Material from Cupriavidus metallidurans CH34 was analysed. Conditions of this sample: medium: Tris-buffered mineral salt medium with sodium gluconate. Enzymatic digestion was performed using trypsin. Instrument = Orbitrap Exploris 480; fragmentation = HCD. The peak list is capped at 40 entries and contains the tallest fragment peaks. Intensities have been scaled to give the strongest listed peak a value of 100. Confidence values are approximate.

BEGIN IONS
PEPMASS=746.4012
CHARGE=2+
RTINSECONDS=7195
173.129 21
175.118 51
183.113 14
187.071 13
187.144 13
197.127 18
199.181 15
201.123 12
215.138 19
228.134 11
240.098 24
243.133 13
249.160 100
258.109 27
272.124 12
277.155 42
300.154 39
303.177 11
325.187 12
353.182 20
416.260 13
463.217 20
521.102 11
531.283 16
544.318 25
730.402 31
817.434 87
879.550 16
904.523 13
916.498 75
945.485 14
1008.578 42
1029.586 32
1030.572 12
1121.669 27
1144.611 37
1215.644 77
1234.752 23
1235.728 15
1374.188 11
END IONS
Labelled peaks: {"y1": 175.118, "internal AD": 187.071, "a2": 249.160, "b2": 277.155, "internal IAD": 300.154, "y3": 303.177, "y4": 416.260, "b4": 463.217, "y6": 544.318, "y7": 730.402, "y8": 817.434, "y9": 916.498, "y10": 1029.586, "y11": 1144.611, "y12": 1215.644}
Best candidate: YIADLVSWGAIGAR
Confidence: almost certain, 99%
Mass error: -0.2 ppm | Intensity explained: 60% | Bond coverage: 10 of 13 | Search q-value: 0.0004 | Organism: Cupriavidus metallidurans | Order not shown by the fragments: Y1-I2, G9-A10, G12-A13